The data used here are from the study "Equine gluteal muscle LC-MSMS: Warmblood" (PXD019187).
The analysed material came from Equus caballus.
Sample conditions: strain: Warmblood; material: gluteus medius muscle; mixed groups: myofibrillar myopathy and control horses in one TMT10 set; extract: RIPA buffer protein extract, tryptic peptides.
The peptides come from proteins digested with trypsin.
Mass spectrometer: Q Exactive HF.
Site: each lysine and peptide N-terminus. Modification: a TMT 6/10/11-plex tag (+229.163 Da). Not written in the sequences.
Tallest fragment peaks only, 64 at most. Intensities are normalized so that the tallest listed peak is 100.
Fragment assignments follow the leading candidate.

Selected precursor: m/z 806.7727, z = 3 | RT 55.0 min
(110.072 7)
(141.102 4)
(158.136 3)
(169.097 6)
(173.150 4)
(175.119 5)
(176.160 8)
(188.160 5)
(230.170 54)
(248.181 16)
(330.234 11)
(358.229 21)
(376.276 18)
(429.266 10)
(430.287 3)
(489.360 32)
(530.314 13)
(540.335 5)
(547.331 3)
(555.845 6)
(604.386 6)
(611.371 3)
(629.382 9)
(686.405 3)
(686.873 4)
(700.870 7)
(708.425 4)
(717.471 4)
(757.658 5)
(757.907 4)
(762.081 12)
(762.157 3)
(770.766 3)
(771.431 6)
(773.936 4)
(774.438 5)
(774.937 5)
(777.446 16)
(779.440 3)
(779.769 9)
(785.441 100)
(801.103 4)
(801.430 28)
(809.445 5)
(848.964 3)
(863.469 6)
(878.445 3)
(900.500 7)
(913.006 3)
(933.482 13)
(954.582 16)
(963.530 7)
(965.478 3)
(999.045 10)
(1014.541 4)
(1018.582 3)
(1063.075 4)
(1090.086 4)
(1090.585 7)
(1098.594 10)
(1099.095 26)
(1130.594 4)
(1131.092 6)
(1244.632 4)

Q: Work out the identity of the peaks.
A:
376.276 y1 +K
489.360 y2 +L
604.386 y3 +D
717.471 y4 +L
1018.582 y7 +PGM(ox)
809.445 y12^2+
358.229 b1 +Q
429.266 b2 +A
530.314 b3 +T
629.382 b4 +V
686.405 b5 +G
801.430 b6 +D
900.500 b7 +V
1014.541 b8 +N
1244.632 b10 +TE
700.870 b11^2+ +R
965.478 b16^2+
954.582 y7-CH4SO
777.446 y12-CH4SO^2+
611.371 b4-H2O
330.234 a1
785.441 p-CH4SO^3+
801.103 p-NH3^3+
230.170 tag ion

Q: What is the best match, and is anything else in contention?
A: QATVGDVNTERPGM(ox)LDLK (confidence 0.99)

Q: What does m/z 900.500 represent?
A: The annotation at m/z 900.500 is b7, which stands for the first 7 residues (QATVGDV), charge 1+.

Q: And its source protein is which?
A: Acyl-CoA-binding protein (DBI, A0A5F5PJZ0), residues 95 to 112.

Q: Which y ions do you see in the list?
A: y1, y2, y3, y4, y7 and y12.

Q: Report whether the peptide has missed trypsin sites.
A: Missed sites: 0.